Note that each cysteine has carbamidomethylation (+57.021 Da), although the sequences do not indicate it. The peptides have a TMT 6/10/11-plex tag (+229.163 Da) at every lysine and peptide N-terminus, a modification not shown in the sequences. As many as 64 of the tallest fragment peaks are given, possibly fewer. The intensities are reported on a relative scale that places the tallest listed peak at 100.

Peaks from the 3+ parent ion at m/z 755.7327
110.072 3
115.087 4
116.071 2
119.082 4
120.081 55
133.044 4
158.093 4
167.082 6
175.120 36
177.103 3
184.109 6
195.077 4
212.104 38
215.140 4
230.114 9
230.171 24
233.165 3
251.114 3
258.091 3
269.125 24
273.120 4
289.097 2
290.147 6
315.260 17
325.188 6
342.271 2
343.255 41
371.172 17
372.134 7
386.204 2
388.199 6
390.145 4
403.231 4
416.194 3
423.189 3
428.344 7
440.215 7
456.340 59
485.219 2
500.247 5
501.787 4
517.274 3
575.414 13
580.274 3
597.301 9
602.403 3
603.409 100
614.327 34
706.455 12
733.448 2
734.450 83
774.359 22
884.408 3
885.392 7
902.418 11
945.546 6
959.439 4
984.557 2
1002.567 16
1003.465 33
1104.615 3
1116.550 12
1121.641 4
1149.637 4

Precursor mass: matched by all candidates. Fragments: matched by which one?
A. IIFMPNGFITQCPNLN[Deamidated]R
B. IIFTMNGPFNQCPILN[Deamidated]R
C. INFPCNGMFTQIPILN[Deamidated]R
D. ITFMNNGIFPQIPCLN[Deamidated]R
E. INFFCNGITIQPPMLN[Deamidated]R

Selected: A, IIFMPNGFITQCPNLN[Deamidated]R.

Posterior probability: 0.99
Fragment assignments:
175.120: y1
290.147: y2
403.231: y3
517.274: y4
614.327: y5
774.359: y6
902.418: y7
1003.465: y8
1116.550: y9
343.255: b1
456.340: b2
603.409: b3
734.450: b4
945.546: b6
1002.567: b7
1149.637: b8
158.093: y1-NH3
273.120: y2-NH3
386.204: y3-NH3
500.247: y4-NH3
597.301: y5-NH3
885.392: y7-NH3
984.557: b7-H2O
315.260: a1
428.344: a2
575.414: a3
706.455: a4
1121.641: a8
184.109: int. PN-CO
212.104: int. PN
215.140: int. IT
230.114: int. TQ
258.091: int. CP
269.125: int. PNG
289.097: int. QC
325.188: int. PNL
372.134: int. CPN
390.145: int. TQC
416.194: int. PNGF
440.215: int. PNLN[Deamidated]
485.219: int. CPNL
120.081: F immonium
133.044: C(cam) immonium
230.171: whole tag